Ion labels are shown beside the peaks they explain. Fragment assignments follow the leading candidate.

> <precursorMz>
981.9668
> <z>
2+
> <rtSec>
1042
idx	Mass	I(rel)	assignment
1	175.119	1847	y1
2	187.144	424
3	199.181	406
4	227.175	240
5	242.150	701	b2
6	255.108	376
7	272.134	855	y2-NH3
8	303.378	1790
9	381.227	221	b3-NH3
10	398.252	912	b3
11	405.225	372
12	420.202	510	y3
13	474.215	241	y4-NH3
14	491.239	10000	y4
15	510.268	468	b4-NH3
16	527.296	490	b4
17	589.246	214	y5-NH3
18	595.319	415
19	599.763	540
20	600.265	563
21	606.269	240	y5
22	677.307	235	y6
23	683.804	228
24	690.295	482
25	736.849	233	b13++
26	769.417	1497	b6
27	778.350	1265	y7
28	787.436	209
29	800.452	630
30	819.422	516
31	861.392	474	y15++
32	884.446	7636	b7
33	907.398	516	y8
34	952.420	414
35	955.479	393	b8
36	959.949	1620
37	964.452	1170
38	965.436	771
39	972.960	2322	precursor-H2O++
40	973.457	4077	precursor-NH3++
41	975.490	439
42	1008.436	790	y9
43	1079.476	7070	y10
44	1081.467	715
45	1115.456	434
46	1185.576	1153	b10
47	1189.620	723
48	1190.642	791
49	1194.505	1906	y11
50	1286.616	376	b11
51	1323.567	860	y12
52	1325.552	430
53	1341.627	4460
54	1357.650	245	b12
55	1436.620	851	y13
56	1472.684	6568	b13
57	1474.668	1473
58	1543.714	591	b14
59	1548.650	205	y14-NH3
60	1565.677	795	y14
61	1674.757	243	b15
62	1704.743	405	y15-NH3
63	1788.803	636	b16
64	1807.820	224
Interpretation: LQRELEDATETADAMNR
Estimated confidence: almost certain, 99%
Chemical formula: C78H131N25O32S; Calculated mass: 1961.9113 Da; Cleavages seen: 15 of 16; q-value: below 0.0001; From protein: Myosin-9 (MYH9, P35579); Protein positions: 1896-1912; Organism: Homo sapiens; Residues whose order the peaks leave open: L1-Q2

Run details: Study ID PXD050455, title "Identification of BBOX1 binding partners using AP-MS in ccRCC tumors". The sample comes from Homo sapiens. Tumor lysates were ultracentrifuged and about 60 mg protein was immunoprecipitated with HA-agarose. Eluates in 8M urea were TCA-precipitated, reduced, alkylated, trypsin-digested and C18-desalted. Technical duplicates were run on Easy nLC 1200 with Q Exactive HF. Sample conditions: material: cell-derived xenograft tumor; extract: HA-agarose immunoprecipitate, tryptic digest. The peptides come from proteins digested with trypsin. Instrument = Q Exactive HF; fragmentation = HCD.